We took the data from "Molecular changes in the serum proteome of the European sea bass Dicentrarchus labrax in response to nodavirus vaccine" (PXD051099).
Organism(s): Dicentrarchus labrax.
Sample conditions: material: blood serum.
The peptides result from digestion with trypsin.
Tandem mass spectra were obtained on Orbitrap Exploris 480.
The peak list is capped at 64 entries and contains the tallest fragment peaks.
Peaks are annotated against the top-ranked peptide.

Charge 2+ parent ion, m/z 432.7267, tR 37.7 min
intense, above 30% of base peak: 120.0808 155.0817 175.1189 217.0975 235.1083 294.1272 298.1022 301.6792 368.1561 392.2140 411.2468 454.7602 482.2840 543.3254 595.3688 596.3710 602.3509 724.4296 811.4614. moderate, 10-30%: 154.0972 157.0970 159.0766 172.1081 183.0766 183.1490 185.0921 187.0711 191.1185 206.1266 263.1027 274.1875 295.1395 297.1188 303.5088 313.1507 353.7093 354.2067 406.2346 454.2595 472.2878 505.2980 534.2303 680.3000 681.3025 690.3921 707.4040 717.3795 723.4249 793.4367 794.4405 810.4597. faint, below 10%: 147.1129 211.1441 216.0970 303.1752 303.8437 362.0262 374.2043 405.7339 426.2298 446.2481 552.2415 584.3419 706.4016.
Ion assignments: imm(F) 120.08 | y1 147.11 | a2 235.11 | b2 263.10 | y6^2 301.68 | y4-H2O 374.20 | y4 392.21 | y5 505.30 | y6-H2O 584.34 | y6 602.35 | y7 717.38
Rank 1: FDPLGTSK
Match confidence: very strong, 99%
Calculated monoisotopic mass: 863.4389 Da
Mass error: -0.0 ppm
From protein: Serpin domain-containing protein (serpinf2a, A0A8C4DNB5)
Protein positions: 229-236
Species: Dicentrarchus labrax
Neutral mass: 863.439 Da